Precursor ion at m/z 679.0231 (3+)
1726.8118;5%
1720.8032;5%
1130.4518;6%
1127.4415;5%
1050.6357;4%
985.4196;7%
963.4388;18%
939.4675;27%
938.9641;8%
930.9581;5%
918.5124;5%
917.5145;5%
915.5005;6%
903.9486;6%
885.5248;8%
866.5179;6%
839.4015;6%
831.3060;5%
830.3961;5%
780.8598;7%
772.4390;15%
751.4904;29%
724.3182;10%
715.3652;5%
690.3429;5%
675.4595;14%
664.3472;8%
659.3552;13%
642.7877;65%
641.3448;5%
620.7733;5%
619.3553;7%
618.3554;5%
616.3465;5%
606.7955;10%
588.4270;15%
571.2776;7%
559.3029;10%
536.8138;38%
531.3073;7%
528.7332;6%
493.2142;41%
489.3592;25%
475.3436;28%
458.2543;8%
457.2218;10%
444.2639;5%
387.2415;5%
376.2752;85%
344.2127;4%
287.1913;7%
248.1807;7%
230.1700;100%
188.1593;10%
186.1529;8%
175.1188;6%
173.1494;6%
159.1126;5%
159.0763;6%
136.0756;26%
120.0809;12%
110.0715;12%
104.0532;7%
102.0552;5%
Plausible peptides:
1) [TMT6plex]-GGNTMTGDAIDYLVK[TMT6plex] + a sodium ion in place of a proton (+21.982 Da) (site open) - 0.90
Protein's organism: Homo sapiens
Peak assignments:
1726.8118;5% "?"
1720.8032;5% "?"
1130.4518;6% "?"
1127.4415;5% "?"
1050.6357;4% "y(7)"
985.4196;7% "b(8)"
963.4388;18% "?"
939.4675;27% "?"
938.9641;8% "?"
930.9581;5% "?"
918.5124;5% "?"
917.5145;5% "?"
915.5005;6% "?"
903.9486;6% "?"
885.5248;8% "?"
866.5179;6% "y(5)"
839.4015;6% "?"
831.3060;5% "?"
830.3961;5% "b(7)-H2O"
780.8598;7% "?"
772.4390;15% "?"
751.4904;29% "y(4)"
724.3182;10% "?"
715.3652;5% "?"
690.3429;5% "b(5)"
675.4595;14% "?"
664.3472;8% "?"
659.3552;13% "?"
642.7877;65% "?"
641.3448;5% "?"
620.7733;5% "?"
619.3553;7% "?"
618.3554;5% "?"
616.3465;5% "?"
606.7955;10% "?"
588.4270;15% "y(3)"
571.2776;7% "?"
559.3029;10% "b(4)"
536.8138;38% "?"
531.3073;7% "a(4)"
528.7332;6% "?"
493.2142;41% "?"
489.3592;25% "?"
475.3436;28% "y(2)"
458.2543;8% "b(3)"
457.2218;10% "?"
444.2639;5% "?"
387.2415;5% "?"
376.2752;85% "y(1)"
344.2127;4% "b(2)"
287.1913;7% "b(1)"
248.1807;7% "?"
230.1700;100% "tag ion"
188.1593;10% "?"
186.1529;8% "?"
175.1188;6% "?"
173.1494;6% "?"
159.1126;5% "?"
159.0763;6% "?"
136.0756;26% "immonium Y"
120.0809;12% "?"
110.0715;12% "?"
104.0532;7% "immonium M"
102.0552;5% "?"

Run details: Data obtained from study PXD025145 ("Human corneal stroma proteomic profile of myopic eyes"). Source species: Homo sapiens. Sample conditions: run type: fraction series; material: corneal stroma tissue (surgical lenticule); clinical group: myopia; tmt channels: low myopia (3 pools) and high myopia (3 pools); fraction: fraction 8. The enzyme used for digestion was trypsin. Spectra were acquired by HCD fragmentation; the instrument was Q Exactive.